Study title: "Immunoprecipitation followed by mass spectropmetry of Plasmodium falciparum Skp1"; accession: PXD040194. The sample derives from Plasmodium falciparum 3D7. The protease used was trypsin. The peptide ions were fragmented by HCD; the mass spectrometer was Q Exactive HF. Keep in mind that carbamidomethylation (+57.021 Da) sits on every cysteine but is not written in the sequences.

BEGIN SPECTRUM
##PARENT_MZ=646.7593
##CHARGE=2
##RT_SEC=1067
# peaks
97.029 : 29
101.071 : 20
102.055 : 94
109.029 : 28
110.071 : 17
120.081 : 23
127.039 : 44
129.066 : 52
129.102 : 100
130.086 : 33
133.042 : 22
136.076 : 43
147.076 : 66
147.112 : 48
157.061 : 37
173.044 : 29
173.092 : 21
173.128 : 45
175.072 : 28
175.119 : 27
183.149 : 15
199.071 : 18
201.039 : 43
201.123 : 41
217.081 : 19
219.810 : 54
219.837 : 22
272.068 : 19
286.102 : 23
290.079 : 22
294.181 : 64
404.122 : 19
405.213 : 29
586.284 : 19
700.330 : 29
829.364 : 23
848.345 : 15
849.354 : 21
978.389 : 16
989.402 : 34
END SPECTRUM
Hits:
- SSECENYEFK - almost certain
Error: +1.1 ppm
Cleavages seen: 7 of 9
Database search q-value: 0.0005
From protein: Heat shock protein 90, putative (PF3D7_1118200, Q8III6)
Protein positions: 67-76
Taxon: Plasmodium falciparum
Specificity: one end was not made by the enzyme
Stretches of unproven order: Y7-E8
Assignments: y1-H2O (129.102), immonium E (102.055), a2 (147.076), y2 (294.181), y1 (147.112), immonium Y (136.076), b2-H2O (157.061), y7 (989.402), y1-NH3 (130.086), y3-H2O (405.213), y5 (700.330), b2 (175.072), y6 (829.364), immonium F (120.081), b3-H2O (286.102), immonium C(cam) (133.042), y4 (586.284), int(CEN) (404.122)